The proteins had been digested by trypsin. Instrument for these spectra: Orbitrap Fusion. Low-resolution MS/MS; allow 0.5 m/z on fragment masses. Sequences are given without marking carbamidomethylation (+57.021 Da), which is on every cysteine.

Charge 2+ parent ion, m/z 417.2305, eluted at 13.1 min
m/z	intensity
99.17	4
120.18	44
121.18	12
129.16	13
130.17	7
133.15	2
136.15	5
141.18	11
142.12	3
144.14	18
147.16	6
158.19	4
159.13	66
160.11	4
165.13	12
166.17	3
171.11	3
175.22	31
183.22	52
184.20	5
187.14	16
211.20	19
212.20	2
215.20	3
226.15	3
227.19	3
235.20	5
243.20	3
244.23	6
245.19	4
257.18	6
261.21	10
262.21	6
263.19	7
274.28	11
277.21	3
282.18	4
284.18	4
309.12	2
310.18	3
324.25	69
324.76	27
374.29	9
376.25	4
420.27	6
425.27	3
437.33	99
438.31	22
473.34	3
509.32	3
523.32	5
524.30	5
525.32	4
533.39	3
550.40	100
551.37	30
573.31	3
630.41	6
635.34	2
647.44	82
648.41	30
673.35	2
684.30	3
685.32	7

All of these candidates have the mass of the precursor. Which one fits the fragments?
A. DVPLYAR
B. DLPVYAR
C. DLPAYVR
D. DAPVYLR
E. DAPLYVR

(E)

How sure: 0.99
Assignments: 136.15 imm(Y), 158.19 y1-17, 159.13 a2, 175.22 y1, 187.14 b2, 257.18 y2-17, 274.28 y2, 284.18 b3, 324.25 y5(2+), 420.27 y3-17, 437.33 y3, 438.31 y3 iso1, 533.39 y4-17, 550.40 y4, 551.37 y4 iso1, 630.41 y5-17, 647.44 y5, 648.41 y5 iso1